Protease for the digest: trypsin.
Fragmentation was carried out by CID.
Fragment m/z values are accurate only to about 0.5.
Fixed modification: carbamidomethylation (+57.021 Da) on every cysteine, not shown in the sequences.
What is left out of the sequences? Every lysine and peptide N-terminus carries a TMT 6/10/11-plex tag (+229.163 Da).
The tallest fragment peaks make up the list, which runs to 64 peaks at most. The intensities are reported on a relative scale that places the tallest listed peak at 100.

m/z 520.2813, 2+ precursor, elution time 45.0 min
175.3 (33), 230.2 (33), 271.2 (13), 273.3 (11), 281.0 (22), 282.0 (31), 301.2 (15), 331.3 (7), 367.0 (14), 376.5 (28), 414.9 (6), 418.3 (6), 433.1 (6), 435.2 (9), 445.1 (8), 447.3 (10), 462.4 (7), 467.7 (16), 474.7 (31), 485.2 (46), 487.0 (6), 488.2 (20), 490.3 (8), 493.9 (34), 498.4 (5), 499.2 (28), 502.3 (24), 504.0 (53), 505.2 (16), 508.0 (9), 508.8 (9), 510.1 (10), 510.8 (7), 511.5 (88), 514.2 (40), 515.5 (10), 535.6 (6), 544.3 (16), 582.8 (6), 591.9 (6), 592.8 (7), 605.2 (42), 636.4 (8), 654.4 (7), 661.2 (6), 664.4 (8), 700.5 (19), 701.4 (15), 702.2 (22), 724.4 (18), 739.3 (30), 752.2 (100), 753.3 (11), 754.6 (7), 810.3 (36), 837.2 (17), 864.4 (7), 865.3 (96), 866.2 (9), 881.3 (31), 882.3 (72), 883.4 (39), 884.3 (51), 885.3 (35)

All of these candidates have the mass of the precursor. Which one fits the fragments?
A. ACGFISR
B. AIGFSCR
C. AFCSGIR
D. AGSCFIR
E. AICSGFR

The answer is AGSCFIR, option D. The b and y ion matches total 4 for A, 4 for B, 6 for C, 8 for D and 5 for E.

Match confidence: fairly confident, 90%
Peak labels: 435.2 (y3), 739.3 (y6), 301.2 (b1), 445.1 (b3), 605.2 (b4), 752.2 (b5), 865.3 (b6), 418.3 (y3-NH3), 511.5 (prec-H2O++), 753.3 (b5 isotope), 866.2 (b6 isotope)